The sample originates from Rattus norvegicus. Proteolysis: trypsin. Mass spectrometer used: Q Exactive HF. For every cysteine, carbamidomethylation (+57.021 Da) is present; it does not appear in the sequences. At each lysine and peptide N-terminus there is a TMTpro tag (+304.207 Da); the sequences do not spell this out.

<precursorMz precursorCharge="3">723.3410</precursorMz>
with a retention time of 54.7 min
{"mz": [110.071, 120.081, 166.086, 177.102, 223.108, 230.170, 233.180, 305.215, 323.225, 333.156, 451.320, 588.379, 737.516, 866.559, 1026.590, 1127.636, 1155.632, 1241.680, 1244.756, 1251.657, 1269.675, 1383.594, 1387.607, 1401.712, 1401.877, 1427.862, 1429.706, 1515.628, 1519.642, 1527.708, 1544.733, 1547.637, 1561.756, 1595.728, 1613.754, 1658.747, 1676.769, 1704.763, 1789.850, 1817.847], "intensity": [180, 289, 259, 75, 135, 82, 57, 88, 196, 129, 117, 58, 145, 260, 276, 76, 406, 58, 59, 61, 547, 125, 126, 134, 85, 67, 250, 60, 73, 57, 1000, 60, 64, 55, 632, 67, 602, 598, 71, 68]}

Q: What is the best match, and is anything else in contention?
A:
  KECENCDCLQGF | 0.99

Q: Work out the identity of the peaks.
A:
120.081  imm F
166.086  y1
223.108  y2
305.215  tag ion
333.156  y3-H2O
737.516  b1
866.559  b2
1026.590  b3
1127.636  a4
1155.632  b4
1241.680  a5
1251.657  b5-H2O
1269.675  b5
1401.712  a6
1429.706  b6
1527.708  b7-NH3
1544.733  b7
1676.769  a8
1704.763  b8
1789.850  a9
1817.847  b9

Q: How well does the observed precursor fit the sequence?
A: From the calculated m/z, 723.3404, an error of +0.8 ppm follows.